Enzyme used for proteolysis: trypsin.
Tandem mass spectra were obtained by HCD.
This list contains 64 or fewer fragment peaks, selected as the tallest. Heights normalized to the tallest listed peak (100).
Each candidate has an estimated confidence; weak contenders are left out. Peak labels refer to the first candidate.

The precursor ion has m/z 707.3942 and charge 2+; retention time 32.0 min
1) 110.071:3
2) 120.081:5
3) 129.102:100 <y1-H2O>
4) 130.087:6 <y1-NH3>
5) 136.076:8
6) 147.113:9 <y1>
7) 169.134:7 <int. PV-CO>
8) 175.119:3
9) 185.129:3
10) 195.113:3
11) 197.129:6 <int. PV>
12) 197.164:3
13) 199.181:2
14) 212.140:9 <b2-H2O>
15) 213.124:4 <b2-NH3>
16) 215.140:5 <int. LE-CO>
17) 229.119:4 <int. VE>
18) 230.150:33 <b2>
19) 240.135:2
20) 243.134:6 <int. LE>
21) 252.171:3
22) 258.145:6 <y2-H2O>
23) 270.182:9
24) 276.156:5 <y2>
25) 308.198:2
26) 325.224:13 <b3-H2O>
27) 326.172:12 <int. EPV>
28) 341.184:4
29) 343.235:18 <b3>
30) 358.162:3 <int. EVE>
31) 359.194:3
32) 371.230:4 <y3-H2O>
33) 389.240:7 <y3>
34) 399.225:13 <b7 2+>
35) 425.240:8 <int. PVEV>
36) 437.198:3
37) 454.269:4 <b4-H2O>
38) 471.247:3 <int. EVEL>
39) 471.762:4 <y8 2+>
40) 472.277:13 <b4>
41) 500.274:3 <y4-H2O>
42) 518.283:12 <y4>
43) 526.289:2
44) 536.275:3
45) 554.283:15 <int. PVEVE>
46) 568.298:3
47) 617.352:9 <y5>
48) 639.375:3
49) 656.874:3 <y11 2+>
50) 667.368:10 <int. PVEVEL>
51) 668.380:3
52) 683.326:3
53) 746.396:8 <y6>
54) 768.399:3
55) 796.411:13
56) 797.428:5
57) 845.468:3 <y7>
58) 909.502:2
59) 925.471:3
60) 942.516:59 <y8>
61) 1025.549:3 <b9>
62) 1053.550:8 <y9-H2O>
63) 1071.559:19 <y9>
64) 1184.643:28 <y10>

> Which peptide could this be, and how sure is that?
#1 TKLEPVEVELEK - 0.99

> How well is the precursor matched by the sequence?
The error is -1.7 ppm relative to the theoretical m/z of 707.3954.

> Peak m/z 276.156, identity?
m/z 276.156, ion y2, the last 2 residues (EK), charge 1+.